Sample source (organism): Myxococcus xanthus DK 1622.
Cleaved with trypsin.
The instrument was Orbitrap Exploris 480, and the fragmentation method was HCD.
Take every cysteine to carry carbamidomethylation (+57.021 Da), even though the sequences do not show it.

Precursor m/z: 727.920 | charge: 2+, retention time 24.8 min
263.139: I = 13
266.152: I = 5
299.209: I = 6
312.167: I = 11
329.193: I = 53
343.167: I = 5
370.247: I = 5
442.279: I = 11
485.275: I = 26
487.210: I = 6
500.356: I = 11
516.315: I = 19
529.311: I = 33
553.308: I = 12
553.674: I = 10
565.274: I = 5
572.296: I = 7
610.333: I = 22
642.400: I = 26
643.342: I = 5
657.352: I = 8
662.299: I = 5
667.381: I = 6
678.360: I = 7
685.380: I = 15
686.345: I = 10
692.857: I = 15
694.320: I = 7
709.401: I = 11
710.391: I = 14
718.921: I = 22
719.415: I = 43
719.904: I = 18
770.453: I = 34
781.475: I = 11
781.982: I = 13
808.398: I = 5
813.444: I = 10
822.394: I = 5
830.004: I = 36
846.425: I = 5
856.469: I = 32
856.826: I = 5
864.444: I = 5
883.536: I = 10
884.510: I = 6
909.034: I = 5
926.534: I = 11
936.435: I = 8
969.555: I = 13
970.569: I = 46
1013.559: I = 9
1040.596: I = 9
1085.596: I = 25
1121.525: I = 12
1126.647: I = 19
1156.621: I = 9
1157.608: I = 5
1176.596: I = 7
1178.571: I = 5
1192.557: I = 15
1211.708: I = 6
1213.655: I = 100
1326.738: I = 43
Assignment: KLGADSIQISLPGR
Conf.: 0.99
Mods: none
Molecular formula: C63H111N19O20
Monoisotopic mass: 1453.8253 Da
Explained intensity: 58%
Bonds covered: 11 of 13
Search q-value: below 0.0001
Taxon: Myxococcus xanthus
Identified fragments: [(299.209, "b3"), (312.167, "y3-NH3"), (329.193, "y3"), (370.247, "b4"), (442.279, "y4"), (485.275, "b5"), (529.311, "y5"), (572.296, "b6"), (642.400, "y6"), (667.381, "b7-H2O"), (685.380, "b7"), (718.921, "precursor-H2O++"), (719.415, "precursor-NH3++"), (770.453, "y7"), (813.444, "b8"), (883.536, "y8"), (926.534, "b9"), (970.569, "y9"), (1013.559, "b10"), (1085.596, "y10"), (1126.647, "b11"), (1156.621, "y11"), (1213.655, "y12"), (1326.738, "y13")]